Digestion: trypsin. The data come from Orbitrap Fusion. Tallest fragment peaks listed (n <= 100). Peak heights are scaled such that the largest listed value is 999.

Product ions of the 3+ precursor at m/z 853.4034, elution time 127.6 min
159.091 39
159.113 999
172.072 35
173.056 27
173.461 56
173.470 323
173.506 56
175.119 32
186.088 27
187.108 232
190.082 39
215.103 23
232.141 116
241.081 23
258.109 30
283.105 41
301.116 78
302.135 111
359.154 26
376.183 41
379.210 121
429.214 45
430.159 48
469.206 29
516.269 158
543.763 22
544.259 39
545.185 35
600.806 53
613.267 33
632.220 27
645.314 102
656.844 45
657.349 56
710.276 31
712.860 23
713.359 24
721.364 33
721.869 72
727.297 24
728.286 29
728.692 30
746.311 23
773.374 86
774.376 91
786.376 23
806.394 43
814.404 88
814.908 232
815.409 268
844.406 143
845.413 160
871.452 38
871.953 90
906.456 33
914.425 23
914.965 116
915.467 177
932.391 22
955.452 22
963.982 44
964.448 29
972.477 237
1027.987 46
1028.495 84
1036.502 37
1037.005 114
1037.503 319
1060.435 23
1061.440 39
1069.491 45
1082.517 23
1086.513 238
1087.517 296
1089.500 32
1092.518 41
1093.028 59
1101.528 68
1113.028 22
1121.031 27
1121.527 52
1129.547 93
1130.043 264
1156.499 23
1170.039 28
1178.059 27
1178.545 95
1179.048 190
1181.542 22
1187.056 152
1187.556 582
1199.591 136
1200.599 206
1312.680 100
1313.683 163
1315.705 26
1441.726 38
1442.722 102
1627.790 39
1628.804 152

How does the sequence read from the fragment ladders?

The precursor at m/z 853.4034, charge 3+, has a neutral mass of 2557.188 Da.

The y ions, taken from the C-terminus, build up from water plus a proton (19.018):
y1 175.119: +156.101 = R
y2 232.141: +57.022 = G
y3 379.210: +147.069 = F
y4 516.269: +137.059 = H
y5 645.314: +129.045 = E
y6 773.374: +128.060 = Q
y7 844.406: +71.032 = A
y8 972.477: +128.071 = Q
y9 1086.513: +114.036 = N
y10 1199.591: +113.078 = L/I
y11 1312.680: +113.089 = L/I
y12 1441.726: +129.046 = E
y13 1627.790: +186.064 = W
Whole peptide (MH+) minus the last y ion: 930.41 = a stretch that the mass alone does not identify

b series (read from the N-terminus; start 1.007, a proton):
b2 187.108: +186.101 = a gap that may be S + V (this step gives no order)
b3 302.135: +115.027 = D
b4 359.154: +57.019 = G

Across the two ladders, b 359.154 to the complement of y 1627.790: 572.26 = a stretch that the mass alone does not identify

Together the steps give [186.101]DG[572.26]WELLNQAQEHFGR, with each open stretch written as its mass. L = Leu or Ile.

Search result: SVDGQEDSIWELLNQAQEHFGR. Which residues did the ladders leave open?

SV weighs 186.100, for the gap of 186.101.
QEDSI weighs 572.244, for the gap of 572.26.
Total: 2557.183 Da calculated, 2557.188 Da from the precursor.

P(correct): 99%
Explained peaks: 159.091 [imm W], 159.113 [a2+], 175.119 [y1+], 187.108 [b2+], 232.141 [y2+], 301.116 [internal DGQ], 302.135 [b3+], 359.154 [b4+], 379.210 [y3+], 429.214 [internal IWE], 430.159 [internal DGQE], 469.206 [b5-H2O+], 516.269 [y4+], 543.763 [y9++], 645.314 [y5+], 656.844 [y11++], 657.349 [y11++ 13C], 712.860 [y12-NH3++], 713.359 [y12-NH3++ 13C], 721.364 [y12++], 773.374 [y6+], 814.404 [y13++], 844.406 [y7+], 955.452 [y8-NH3+], 972.477 [y8+], 1027.987 [y17-NH3++], 1028.495 [y17-NH3++ 13C], 1036.502 [y17++], 1069.491 [y9-NH3+], 1086.513 [y9+], 1087.517 [y9+ 13C], 1199.591 [y10+], 1312.680 [y11+], 1441.726 [y12+], 1627.790 [y13+]